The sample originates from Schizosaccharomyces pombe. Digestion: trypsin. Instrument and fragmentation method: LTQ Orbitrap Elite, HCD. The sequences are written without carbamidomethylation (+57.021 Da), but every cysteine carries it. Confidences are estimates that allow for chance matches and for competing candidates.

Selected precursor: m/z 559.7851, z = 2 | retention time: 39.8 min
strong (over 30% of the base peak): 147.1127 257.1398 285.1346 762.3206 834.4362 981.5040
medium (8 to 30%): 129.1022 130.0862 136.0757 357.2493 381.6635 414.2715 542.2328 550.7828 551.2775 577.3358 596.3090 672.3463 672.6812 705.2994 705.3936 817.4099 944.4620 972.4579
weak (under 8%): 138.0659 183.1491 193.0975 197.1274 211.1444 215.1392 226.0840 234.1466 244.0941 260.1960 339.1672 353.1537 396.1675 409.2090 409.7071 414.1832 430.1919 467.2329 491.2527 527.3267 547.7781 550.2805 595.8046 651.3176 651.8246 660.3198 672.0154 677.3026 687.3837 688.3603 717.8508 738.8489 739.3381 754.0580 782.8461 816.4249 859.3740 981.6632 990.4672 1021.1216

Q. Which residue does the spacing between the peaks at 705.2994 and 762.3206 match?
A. Observed difference: 57.0212. Matching residue: glycine (G). Residue mass: 57.0215.

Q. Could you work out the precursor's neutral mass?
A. 1117.556 Da, from (m/z − 1.00728) × 2.

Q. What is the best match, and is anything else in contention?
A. HFEQYGPLK 0.99

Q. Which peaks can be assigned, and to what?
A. 981.5040: y8, 834.4362: y7, 285.1346: b2, 762.3206: b6, 257.1398: a2, 147.1127: y1, 972.4579: b8, 414.2715: y4, 357.2493: y3, 129.1022: y1-H2O, 381.6635: b6²⁺, 130.0862: y1-NH3, 550.7828: parent-H2O²⁺, 577.3358: y5, 136.0757: immonium Y, 705.3936: y6, 542.2328: b4, 705.2994: b5, 944.4620: a8, 551.2775: parent-NH3²⁺, 817.4099: y7-NH3, 211.1444: int(PL), 353.1537: b5²⁺, 396.1675: b3-H2O, 183.1491: int(PL-CO), 260.1960: y2, 816.4249: y7-H2O, 430.1919: b7²⁺, 859.3740: b7, 688.3603: y6-NH3, 409.2090: y7-NH3²⁺, 491.2527: y8²⁺, 677.3026: a5

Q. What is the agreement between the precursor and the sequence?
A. Calculated m/z: 559.7851; error: 0.0 ppm.